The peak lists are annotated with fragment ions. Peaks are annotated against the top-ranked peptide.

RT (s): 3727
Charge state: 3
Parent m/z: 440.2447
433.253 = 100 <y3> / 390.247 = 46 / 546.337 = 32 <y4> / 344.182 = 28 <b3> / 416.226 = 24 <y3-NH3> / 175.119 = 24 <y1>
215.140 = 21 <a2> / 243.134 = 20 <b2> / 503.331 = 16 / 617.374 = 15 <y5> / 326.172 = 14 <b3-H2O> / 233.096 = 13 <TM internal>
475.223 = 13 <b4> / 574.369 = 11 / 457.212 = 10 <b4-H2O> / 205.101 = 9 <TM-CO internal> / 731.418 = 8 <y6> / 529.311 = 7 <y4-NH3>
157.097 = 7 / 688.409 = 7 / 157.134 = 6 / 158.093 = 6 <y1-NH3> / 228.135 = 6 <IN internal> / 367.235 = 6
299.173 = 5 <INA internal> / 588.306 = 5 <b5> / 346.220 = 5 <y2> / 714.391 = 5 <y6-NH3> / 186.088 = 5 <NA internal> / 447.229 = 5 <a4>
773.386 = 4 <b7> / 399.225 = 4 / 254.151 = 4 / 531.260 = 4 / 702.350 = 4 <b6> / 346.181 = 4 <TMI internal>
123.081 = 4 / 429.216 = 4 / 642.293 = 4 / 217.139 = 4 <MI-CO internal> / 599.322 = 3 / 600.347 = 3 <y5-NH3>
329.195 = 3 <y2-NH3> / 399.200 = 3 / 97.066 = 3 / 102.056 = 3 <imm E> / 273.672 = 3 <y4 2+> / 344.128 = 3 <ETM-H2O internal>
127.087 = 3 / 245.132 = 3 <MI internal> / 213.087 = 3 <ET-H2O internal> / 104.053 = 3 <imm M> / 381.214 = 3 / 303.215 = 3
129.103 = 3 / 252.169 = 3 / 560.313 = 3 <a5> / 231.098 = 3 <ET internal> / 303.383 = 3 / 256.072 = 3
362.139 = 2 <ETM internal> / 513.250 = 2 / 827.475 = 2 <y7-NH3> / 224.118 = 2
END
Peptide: LETMINAISK(carb)R
Reliability: 0.90
Next best: none
Mods: carbamylation on K10
Formula: C55H99N17O18S
Calculated monoisotopic mass: 1317.7075 Da
Matched intensity: 73%
Bonds covered: 9 of 10
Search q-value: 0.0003
Measured neutral mass: 1317.712 Da
Stretches of unproven order: L1-E2

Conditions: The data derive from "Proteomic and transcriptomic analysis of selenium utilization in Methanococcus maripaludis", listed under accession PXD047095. Material from Methanococcus maripaludis was analysed. Conditions of this sample: strain: JJ (DSM 2067); genome: CP026606; material: cells; medium: McSe medium. Protease for the digest: trypsin. The peptide ions were fragmented by HCD; the mass spectrometer was Q Exactive.